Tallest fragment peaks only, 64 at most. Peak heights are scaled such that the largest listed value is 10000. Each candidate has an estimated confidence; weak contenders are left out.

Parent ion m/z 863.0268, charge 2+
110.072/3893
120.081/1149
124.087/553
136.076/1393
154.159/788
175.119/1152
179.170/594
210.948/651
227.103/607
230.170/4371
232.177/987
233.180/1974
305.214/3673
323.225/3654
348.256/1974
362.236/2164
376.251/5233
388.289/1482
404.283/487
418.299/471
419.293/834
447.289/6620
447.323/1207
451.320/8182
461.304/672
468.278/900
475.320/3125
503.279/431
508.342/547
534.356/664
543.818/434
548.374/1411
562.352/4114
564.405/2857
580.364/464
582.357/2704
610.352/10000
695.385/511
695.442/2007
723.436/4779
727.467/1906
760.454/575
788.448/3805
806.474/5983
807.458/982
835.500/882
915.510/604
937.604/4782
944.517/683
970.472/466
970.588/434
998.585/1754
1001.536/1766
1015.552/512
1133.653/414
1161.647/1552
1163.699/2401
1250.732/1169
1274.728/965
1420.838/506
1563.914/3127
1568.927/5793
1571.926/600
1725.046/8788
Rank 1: [TMTpro]-GISPEPLYLK[TMTpro]
P(correct): 99%
Modified residues: a TMTpro tag on the N-terminus and a TMTpro tag on K10 | Precursor mass error: +1.2 ppm | Organism: Python bivittatus | Order taken from the database: P4-E5, P6-L7
Interpreted peaks: 136.08: Y immonium; 305.21: tag ion; 362.24: b1+; 447.32: a2+; 451.32: y1+; 475.32: b2+; 534.36: a3+; 562.35: b3+; 564.41: y2+; 582.36: y7++; 727.47: y3+; 760.45: a5+; 788.45: b5+; 937.60: y5+; 970.59: a7+; 998.59: b7+; 1133.65: a8+; 1161.65: b8+; 1163.70: y7+; 1250.73: y8+; 1274.73: b9+; 1725.05: prec+

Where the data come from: Sample from Python bivittatus. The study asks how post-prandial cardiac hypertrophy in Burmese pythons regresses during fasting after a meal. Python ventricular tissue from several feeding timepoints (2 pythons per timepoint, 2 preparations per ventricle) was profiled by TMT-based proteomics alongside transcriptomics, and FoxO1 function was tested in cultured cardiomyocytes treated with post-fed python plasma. Sample conditions: material: heart ventricle tissue; mixed: pooled feeding timepoints (TMT multiplex). Digested with trypsin. What were the spectra measured on? Q Exactive HF-X. Note that fragments of known charge are reported as if singly charged.